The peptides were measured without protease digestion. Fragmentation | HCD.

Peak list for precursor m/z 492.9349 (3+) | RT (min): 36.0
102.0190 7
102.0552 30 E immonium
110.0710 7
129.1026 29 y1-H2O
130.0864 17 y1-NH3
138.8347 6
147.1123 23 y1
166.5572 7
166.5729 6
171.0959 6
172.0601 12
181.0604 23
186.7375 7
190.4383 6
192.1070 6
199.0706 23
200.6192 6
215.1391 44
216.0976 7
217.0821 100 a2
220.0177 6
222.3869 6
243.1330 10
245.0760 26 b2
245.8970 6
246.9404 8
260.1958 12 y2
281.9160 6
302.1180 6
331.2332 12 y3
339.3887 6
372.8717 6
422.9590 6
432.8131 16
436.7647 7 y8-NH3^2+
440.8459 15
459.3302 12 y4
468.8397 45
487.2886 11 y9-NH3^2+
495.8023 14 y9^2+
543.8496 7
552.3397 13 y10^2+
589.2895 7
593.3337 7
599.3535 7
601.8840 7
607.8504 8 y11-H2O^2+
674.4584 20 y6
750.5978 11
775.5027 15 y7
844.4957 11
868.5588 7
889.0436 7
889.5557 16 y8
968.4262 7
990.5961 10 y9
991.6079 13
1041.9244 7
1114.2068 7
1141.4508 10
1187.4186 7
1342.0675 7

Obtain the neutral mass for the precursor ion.
1475.783 Da, where the mass equals 3 times (m/z − 1.00728).

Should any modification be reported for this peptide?
No reportable modification.

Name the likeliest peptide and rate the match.
DEELTNTSKKALK, high, 99%

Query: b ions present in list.
b2.

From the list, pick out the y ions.
y1, y2, y3, y4, y6, y7, y8, y9 and y10.

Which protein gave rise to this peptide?
Probable ATP-dependent RNA helicase DDX27 (DDX27, Q96GQ7), residues 718 to 730.